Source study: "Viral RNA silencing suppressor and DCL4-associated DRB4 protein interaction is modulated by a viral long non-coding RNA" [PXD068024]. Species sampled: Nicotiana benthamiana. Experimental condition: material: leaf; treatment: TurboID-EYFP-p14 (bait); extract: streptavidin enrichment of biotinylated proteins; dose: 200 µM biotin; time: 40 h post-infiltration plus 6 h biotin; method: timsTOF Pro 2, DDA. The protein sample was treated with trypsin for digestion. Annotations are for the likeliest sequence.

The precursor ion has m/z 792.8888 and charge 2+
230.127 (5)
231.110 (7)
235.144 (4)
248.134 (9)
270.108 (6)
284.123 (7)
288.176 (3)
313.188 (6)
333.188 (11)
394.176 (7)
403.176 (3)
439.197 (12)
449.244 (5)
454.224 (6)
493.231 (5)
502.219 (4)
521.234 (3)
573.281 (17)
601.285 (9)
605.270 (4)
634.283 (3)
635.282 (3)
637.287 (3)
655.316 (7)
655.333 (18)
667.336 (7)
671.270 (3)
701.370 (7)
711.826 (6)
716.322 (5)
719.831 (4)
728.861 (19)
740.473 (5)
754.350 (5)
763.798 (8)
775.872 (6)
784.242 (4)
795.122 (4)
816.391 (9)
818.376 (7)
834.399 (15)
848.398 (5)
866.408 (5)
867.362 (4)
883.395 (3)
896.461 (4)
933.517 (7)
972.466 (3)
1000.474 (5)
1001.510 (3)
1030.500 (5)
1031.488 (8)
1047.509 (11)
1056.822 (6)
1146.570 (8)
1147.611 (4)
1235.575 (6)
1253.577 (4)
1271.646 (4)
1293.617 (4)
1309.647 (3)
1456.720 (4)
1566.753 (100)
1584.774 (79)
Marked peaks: internal VNV (313.188), y2 (333.188), b3 (439.197), b4-NH3 (521.234), b5-NH3 (635.282), y10^2 (655.333), y5-H2O (701.370), b11^2 (719.831), y11^2 (728.861), y6-H2O (816.391), y6 (834.399), b7-H2O (848.398), b7 (866.408), y8-NH3 (1030.500), y8 (1047.509), y9 (1146.570), b10-NH3 (1235.575), y10 (1309.647), y11 (1456.720), precursor (1584.774)
Plausible peptides:
  QFYVNVDKEEWK - 99%
Modified residues: none | Chemical formula: C74H105N17O22 | Calculated monoisotopic mass: 1583.7620 Da | Matched intensity: 41% | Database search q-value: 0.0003 | Order not shown by the fragments: N5-V6, K8-E10